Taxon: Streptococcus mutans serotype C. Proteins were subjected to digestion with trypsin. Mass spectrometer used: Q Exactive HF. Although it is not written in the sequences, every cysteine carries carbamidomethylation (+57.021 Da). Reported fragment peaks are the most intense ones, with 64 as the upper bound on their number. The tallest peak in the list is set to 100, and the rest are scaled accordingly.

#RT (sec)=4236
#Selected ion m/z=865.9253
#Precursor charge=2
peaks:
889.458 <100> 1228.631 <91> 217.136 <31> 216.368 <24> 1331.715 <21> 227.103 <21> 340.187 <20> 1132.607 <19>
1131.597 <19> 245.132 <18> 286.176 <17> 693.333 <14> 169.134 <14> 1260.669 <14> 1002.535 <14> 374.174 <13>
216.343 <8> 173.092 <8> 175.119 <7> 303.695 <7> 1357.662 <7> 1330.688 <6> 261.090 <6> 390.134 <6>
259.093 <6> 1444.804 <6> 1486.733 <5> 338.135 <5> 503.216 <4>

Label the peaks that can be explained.
int. AT at 173.092 | y(1) at 175.119 | a(2) at 217.136 | int. EP at 227.103 | b(2) at 245.132 | int. EE at 259.093 | int. ME at 261.090 | int. PEL at 340.187 | b(3) at 374.174 | int. MEE at 390.134 | b(4) at 503.216 | y(6) at 693.333 | y(8) at 889.458 | y(9) at 1002.535 | y(10) at 1131.597 | y(10) M+1 at 1132.607 | y(11) at 1228.631 | y(12) at 1357.662 | y(13) at 1486.733

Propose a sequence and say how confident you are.
1) IMEEPELPVSATCVR (99%)

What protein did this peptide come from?
Aspartate-semialdehyde dehydrogenase (asd, P10539), residues 231 to 245.

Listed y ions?
y1, y6, y8, y9, y10, y11, y12 and y13.

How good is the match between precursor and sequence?
Compared with the calculated m/z (865.9262), the error amounts to -1.1 ppm.